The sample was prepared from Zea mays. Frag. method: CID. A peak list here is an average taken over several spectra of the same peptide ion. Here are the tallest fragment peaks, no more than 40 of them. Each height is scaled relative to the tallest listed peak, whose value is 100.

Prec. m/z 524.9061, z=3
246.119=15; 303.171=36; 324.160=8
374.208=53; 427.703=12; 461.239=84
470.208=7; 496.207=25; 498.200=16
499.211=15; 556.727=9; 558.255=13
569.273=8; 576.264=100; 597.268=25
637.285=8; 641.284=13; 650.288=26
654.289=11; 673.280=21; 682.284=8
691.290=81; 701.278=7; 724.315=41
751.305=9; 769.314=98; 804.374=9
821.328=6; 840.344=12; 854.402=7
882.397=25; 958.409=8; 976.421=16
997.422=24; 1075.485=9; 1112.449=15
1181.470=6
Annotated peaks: 303.17 y3 | 374.21 y4 | 461.24 y5 | 576.26 y6 | 691.29 y7 | 804.37 y8 | 976.42 y10 | 1075.49 y11 | 650.29 y13²⁺ | 498.20 b4 | 597.27 b5 | 654.29 b6 | 769.31 b7 | 882.40 b8 | 997.42 b9 | 499.21 b9²⁺ | 1112.45 b10 | 556.73 b10²⁺ | 558.26 y6-H2O | 673.28 y7-H2O | 958.41 y10-H2O | 641.28 y13-H2O²⁺ | 751.31 b7-H2O | 1181.47 b11-H2O | 246.12 a2 | 470.21 a4 | 569.27 a5 | 854.40 a8 | 324.16 SHV internal
Best match: SWSHVGDLDDSAAGR
Assignment confidence: 99%
PTMs: none | Intensity explained: 87% | Bonds covered: 10 of 14